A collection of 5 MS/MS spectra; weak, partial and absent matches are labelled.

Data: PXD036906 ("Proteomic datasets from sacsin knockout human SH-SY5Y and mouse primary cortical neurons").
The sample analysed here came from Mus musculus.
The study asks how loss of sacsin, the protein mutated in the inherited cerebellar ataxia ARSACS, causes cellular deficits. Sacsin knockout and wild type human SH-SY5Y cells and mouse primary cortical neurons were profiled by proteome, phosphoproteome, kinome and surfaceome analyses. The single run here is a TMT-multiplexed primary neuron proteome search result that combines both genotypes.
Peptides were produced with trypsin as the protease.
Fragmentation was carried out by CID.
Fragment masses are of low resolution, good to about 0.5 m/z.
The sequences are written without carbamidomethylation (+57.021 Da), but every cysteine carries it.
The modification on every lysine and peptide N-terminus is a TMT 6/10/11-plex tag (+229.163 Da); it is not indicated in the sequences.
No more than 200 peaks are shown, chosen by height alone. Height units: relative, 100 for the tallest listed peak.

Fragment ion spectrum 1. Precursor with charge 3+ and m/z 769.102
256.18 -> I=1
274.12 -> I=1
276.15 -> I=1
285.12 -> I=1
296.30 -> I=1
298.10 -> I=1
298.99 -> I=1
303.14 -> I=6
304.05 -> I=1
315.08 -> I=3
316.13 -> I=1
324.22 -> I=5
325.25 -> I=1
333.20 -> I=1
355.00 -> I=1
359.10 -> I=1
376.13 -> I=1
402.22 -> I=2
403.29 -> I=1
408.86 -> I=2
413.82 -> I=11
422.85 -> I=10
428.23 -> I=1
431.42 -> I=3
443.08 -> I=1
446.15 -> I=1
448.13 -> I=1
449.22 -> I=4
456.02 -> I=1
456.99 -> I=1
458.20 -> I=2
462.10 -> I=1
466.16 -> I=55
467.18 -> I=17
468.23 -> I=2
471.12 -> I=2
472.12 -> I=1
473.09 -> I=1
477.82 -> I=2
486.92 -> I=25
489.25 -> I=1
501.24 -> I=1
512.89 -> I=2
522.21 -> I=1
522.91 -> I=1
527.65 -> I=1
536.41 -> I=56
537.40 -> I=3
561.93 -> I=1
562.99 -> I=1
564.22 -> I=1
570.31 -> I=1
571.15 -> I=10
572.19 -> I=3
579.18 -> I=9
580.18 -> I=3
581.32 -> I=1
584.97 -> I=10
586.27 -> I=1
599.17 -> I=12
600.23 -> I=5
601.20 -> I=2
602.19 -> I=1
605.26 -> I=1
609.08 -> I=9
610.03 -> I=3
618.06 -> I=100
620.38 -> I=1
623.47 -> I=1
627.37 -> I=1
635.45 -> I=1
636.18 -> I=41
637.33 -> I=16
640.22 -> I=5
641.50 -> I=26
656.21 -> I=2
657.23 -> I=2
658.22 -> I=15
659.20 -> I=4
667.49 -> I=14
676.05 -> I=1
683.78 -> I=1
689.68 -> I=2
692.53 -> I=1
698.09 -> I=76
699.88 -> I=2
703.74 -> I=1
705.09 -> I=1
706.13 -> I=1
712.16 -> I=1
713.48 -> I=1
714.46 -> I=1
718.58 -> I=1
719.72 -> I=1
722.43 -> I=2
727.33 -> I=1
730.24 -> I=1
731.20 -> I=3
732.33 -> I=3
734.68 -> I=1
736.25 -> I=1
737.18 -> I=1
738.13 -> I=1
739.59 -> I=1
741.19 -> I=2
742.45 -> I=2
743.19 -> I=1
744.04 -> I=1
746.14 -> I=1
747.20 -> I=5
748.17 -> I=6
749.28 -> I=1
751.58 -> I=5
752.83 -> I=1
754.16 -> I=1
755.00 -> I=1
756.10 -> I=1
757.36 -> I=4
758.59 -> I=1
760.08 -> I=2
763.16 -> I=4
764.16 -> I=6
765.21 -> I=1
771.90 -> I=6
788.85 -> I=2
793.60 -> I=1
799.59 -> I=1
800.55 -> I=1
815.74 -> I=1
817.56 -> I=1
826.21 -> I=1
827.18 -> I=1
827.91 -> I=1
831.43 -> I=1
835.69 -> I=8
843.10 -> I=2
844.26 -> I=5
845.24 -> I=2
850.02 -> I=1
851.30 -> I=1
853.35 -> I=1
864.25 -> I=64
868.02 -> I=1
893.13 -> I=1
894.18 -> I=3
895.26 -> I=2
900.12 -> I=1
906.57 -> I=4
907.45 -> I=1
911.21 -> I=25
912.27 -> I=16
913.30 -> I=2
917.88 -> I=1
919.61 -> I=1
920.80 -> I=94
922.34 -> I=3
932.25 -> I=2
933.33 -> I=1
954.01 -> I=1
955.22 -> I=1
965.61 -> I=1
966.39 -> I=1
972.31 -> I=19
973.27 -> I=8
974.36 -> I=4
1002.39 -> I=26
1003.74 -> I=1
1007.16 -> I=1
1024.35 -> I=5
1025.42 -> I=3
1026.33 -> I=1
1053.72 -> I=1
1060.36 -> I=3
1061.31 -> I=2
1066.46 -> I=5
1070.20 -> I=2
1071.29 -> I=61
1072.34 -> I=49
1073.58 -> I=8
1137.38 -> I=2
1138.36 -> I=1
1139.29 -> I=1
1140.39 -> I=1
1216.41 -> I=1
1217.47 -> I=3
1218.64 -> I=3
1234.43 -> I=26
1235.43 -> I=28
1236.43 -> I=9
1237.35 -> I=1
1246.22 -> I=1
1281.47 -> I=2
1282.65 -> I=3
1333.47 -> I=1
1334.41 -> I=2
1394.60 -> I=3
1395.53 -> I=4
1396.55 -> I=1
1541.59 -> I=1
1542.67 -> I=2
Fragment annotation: 422.85 (b5^2+), 466.16 (y3), 467.18 (y3 isotope), 536.41 (b7^2+), 571.15 (b3), 572.19 (b3 isotope), 579.18 (y4), 580.18 (y4 isotope), 584.97 (b8^2+), 618.06 (y10^2+ or y5-18), 636.18 (y5), 637.33 (y5 isotope), 640.22 (b4-18), 641.50 (b9^2+), 658.22 (b4), 659.20 (b4 isotope), 667.49 (y11^2+), 698.09 (b10^2+), 731.20 (y12^2+), 747.20 (y6-17), 764.16 (y6), 765.21 (y6 isotope), 844.26 (b5), 845.24 (b5 isotope), 864.25 (b13^2+), 911.21 (y7), 912.27 (y7 isotope), 920.80 (b14^2+), 972.31 (b6), 973.27 (b6 isotope), 1002.39 (b15^2+), 1024.35 (y8), 1025.42 (y8 isotope), 1071.29 (b7), 1072.34 (b7 isotope), 1217.47 (y10-17), 1218.64 (y10-17 isotope), 1234.43 (y10), 1281.47 (b9), 1394.60 (b10)
Peptide call: EVLSWQVPLLFQGLYQR
Conf.: 99%

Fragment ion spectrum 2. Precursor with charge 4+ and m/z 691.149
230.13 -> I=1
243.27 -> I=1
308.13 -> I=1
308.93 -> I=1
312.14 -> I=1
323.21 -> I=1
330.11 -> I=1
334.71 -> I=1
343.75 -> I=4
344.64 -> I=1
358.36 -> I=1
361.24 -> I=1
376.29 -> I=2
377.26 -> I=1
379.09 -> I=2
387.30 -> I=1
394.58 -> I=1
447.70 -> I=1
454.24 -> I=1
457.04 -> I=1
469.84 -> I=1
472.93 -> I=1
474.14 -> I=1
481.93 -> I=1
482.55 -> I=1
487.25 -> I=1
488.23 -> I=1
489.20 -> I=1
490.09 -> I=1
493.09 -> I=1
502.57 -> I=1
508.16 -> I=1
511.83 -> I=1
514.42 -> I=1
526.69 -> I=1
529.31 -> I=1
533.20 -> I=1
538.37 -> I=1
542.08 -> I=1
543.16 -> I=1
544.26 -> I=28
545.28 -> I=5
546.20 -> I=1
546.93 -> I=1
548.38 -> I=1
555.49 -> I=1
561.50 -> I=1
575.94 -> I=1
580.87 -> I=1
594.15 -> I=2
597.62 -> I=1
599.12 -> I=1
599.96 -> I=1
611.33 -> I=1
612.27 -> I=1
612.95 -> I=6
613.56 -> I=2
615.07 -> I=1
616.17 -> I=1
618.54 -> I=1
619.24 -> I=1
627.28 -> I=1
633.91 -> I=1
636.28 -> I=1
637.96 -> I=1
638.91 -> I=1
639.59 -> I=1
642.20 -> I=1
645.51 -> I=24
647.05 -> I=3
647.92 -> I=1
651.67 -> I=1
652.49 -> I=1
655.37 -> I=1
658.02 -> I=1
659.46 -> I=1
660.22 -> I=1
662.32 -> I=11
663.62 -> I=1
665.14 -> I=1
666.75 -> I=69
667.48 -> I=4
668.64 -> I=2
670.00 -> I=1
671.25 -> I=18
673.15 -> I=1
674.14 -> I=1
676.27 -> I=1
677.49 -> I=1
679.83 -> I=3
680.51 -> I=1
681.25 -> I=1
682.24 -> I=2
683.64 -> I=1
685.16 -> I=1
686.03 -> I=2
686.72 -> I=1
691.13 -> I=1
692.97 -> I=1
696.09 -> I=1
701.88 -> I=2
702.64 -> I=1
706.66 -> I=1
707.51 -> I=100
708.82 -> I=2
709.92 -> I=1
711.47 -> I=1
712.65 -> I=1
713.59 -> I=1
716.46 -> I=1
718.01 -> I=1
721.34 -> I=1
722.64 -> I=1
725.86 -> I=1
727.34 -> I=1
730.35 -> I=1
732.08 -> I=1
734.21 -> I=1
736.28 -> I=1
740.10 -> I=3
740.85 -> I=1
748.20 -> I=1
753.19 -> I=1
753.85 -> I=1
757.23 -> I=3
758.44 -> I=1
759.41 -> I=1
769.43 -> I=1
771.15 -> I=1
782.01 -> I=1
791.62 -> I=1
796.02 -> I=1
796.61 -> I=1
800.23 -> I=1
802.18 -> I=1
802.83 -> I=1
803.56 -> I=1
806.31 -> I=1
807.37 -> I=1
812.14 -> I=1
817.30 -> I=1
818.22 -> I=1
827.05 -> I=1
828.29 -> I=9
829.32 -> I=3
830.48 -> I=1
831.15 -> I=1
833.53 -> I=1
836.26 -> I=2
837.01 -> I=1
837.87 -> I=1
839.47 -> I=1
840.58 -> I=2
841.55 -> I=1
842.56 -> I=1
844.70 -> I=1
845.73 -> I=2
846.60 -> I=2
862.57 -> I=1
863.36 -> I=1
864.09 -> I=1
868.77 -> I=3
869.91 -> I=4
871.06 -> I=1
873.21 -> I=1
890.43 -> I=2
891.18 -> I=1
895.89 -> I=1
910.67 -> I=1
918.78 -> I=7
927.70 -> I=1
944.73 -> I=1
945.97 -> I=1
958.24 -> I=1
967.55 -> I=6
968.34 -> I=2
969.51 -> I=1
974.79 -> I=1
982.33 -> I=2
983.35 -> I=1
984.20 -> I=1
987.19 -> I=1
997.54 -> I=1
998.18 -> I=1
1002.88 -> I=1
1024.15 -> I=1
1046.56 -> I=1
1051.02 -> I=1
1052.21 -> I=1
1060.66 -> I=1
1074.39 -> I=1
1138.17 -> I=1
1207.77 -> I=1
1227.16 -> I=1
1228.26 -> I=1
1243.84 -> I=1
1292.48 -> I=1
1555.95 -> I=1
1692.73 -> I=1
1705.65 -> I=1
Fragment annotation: 343.75 (b4^2+), 544.26 (y3), 545.28 (y3 isotope), 645.51 (y12^3+), 662.32 (b12^2+), 666.75 (p-98^4+), 671.25 (y6-98^2+), 679.83 (b14^3+), 686.03 (b4), 707.51 (b15-98^3+), 757.23 (b5), 828.29 (b6), 829.32 (b6 isotope), 840.58 (b13^2+), 869.91 (y11-98^2+), 890.43 (y10^2+), 967.55 (y12^2+)
Peptide call: QEQAAAPGPAATKKT(ph)PAK
Conf.: 80%
Close rivals: QEQAAAPGPAAT(ph)KKTPAK [15%]
The fragments leave the site open.

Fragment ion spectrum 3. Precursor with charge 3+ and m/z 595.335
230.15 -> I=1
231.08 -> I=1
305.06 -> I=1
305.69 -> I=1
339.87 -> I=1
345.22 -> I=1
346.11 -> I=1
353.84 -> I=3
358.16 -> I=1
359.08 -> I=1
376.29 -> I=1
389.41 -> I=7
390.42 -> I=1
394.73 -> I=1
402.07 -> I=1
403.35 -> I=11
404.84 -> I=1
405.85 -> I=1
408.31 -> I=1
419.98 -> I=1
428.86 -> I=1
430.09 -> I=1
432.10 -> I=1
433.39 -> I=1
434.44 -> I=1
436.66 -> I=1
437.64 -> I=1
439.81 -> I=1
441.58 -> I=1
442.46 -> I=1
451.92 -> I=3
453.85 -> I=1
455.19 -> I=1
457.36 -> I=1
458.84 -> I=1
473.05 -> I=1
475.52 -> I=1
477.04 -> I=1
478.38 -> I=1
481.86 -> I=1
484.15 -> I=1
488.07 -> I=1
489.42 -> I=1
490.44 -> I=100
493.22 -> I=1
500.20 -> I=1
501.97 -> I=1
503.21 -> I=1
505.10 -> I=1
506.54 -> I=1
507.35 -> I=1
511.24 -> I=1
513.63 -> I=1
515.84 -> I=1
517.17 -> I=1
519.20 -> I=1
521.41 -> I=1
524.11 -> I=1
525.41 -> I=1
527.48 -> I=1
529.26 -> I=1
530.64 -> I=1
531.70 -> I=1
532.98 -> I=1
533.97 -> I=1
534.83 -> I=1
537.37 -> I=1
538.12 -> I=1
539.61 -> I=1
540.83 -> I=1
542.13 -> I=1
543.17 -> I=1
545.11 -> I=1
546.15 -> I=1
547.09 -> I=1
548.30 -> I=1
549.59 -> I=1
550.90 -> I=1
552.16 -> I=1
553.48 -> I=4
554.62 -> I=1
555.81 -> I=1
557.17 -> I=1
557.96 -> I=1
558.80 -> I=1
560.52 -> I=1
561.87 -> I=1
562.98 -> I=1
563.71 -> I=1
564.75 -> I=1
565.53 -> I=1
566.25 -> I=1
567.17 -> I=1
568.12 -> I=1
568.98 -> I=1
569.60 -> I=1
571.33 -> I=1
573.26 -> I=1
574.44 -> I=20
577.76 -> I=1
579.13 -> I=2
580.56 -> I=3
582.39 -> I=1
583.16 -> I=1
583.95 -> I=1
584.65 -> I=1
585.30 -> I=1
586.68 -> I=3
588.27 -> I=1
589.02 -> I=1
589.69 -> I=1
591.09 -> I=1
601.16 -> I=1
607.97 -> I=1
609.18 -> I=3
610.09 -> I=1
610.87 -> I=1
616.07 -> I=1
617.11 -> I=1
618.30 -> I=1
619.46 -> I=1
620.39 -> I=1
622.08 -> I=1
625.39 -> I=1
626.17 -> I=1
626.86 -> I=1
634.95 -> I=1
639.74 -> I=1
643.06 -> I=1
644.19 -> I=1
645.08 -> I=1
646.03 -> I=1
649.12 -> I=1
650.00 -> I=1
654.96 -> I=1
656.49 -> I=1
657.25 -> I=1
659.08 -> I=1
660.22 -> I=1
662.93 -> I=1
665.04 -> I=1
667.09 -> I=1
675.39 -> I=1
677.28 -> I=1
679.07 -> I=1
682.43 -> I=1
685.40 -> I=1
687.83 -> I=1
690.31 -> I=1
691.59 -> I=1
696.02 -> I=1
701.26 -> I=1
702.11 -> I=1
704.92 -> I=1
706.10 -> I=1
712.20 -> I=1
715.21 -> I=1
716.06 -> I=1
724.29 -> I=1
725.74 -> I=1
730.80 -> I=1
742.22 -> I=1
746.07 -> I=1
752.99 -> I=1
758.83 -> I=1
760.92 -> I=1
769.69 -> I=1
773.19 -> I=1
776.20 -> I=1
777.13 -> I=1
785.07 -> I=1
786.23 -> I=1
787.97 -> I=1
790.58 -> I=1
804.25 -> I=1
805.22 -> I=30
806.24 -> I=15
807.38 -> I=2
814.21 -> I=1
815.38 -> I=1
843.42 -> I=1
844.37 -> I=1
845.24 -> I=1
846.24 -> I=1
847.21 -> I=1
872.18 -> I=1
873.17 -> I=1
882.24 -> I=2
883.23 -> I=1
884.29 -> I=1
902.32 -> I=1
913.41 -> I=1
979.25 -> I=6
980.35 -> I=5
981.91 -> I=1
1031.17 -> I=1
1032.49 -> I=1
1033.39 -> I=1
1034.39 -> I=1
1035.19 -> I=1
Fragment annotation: 403.35 (b6^2+), 451.92 (b7^2+), 490.44 (y9^2+), 579.13 (y11-18^2+), 609.18 (b4), 610.09 (b4 isotope), 805.22 (b6 or b14^2+), 979.25 (y9), 980.35 (y9 isotope)
Peptide call: QPPGPVPPPSLPSER
Conf.: 60%

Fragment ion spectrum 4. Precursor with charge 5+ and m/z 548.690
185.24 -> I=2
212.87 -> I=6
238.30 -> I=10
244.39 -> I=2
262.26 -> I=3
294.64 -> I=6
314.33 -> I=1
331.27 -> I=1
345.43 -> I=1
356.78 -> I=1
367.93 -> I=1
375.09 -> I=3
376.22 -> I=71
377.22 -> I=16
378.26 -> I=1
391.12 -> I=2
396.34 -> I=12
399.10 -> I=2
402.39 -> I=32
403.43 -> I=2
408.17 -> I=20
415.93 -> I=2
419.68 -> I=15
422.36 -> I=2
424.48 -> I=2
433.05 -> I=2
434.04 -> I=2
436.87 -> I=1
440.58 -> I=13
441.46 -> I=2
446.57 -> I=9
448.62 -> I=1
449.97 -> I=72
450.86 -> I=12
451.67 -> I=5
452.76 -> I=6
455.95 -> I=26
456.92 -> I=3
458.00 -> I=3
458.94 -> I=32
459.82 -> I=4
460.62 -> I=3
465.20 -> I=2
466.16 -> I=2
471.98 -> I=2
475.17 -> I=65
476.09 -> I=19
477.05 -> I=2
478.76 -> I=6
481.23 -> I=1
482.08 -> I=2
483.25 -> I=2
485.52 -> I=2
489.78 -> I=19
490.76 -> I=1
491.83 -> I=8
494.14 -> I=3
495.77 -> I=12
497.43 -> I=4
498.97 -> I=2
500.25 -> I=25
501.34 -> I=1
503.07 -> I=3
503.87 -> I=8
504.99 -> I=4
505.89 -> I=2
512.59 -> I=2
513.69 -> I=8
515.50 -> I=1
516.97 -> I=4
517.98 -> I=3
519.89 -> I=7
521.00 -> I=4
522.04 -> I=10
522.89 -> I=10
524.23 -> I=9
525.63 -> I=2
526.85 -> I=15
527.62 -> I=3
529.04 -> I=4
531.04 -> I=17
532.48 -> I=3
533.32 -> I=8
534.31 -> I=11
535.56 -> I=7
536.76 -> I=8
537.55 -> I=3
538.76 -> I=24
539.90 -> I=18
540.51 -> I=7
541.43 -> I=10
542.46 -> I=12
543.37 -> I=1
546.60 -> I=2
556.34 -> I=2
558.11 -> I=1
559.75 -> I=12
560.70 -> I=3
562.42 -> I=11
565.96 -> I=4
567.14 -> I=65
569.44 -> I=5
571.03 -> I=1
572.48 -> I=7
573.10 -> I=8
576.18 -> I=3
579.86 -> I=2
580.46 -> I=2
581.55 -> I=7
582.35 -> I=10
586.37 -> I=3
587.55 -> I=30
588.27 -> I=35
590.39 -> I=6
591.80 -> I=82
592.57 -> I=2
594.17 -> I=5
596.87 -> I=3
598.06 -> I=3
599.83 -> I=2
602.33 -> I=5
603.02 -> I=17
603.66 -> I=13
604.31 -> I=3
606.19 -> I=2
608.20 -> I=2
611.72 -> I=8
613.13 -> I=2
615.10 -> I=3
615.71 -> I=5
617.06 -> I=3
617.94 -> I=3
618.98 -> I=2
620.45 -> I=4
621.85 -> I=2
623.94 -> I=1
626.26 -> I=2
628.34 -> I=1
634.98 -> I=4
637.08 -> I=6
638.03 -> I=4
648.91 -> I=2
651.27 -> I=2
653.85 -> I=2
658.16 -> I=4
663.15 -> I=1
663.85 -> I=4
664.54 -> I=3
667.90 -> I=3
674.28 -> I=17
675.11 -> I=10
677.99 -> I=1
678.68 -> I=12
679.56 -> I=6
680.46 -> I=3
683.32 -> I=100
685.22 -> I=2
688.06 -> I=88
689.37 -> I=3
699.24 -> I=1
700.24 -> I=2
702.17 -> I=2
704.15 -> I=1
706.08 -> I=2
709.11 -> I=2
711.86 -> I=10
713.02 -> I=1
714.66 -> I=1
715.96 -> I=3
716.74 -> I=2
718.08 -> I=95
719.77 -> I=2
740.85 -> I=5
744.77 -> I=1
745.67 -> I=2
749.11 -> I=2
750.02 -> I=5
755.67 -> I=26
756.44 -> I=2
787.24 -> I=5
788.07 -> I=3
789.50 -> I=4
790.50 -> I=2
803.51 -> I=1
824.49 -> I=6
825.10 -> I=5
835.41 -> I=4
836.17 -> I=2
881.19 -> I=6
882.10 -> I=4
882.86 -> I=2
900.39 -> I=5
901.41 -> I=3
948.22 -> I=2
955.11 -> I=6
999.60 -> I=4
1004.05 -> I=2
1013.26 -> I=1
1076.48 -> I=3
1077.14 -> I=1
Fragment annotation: 238.30 (y2^2+), 376.22 (y1), 377.22 (y1 isotope), 475.17 (y2), 476.09 (y2 isotope), 489.78 (y6^2+), 559.75 (b8^2+), 588.27 (y3), 608.20 (b4), 674.28 (b10-18^2+), 683.32 (b10^2+), 688.06 (y10^2+)
Peptide call: AAHVFFTDSCPDALFNELVK
Conf.: 99%

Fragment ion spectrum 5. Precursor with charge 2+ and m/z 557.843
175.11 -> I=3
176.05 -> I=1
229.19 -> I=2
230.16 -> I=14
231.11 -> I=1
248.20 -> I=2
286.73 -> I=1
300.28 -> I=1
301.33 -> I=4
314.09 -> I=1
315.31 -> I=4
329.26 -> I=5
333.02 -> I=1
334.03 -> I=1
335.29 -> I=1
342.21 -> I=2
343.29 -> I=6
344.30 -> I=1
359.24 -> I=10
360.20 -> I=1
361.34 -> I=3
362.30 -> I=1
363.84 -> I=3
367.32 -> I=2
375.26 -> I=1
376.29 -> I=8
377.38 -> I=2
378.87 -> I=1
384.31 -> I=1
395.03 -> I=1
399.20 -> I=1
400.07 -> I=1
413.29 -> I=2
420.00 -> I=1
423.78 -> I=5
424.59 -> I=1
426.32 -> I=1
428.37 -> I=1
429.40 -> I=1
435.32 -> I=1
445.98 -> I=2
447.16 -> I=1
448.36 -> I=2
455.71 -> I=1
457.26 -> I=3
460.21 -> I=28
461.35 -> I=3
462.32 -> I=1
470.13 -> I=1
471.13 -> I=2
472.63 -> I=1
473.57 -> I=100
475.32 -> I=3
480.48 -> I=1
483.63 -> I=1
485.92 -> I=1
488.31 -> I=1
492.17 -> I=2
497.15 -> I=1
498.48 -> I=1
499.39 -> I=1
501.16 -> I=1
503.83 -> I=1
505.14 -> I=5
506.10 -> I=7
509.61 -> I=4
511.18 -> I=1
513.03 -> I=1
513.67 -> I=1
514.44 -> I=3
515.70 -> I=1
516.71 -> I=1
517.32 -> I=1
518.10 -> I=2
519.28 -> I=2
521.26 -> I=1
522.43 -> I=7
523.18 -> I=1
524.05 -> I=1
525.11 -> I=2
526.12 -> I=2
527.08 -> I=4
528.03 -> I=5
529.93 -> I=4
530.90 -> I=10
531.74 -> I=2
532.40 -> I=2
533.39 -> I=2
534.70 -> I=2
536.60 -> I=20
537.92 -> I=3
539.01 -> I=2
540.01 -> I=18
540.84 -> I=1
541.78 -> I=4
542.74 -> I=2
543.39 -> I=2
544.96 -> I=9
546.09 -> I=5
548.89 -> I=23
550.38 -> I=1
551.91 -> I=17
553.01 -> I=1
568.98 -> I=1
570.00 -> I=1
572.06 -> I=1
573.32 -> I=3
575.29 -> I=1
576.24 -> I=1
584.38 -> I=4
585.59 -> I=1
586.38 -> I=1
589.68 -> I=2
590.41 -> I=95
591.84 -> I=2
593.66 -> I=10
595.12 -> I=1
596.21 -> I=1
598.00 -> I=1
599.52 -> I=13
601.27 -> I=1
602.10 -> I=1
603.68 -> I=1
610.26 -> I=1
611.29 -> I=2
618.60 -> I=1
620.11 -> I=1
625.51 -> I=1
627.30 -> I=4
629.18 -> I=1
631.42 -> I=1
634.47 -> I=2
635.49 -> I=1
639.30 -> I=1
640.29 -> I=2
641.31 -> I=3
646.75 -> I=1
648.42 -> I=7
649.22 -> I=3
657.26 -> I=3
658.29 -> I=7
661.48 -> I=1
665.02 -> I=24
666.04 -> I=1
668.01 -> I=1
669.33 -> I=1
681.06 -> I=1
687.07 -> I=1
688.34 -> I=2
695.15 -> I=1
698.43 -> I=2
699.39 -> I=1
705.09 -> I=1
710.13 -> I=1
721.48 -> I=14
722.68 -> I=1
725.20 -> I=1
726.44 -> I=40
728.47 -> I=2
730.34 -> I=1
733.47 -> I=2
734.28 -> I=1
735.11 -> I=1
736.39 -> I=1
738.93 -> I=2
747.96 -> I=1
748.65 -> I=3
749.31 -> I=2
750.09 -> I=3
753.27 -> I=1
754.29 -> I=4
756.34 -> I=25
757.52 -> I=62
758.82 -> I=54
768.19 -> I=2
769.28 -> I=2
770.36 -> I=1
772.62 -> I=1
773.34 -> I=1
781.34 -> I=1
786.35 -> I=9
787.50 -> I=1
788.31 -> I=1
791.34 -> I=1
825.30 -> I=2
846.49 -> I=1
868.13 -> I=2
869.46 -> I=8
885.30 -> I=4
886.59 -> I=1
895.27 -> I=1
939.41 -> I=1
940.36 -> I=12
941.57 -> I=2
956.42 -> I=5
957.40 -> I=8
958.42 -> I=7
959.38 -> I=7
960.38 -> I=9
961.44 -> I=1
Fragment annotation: 175.11 (y1), 329.26 (b1), 359.24 (y3), 360.20 (y3 isotope), 457.26 (b2), 471.13 (y4-17), 548.89 (p-18^2+), 627.30 (b4), 640.29 (y6-18), 641.31 (y6-17), 658.29 (y6), 756.34 (b5), 786.35 (y7), 787.50 (y7 isotope), 869.46 (b6), 940.36 (b7)
Peptide call: VQGLELAR
Conf.: 90%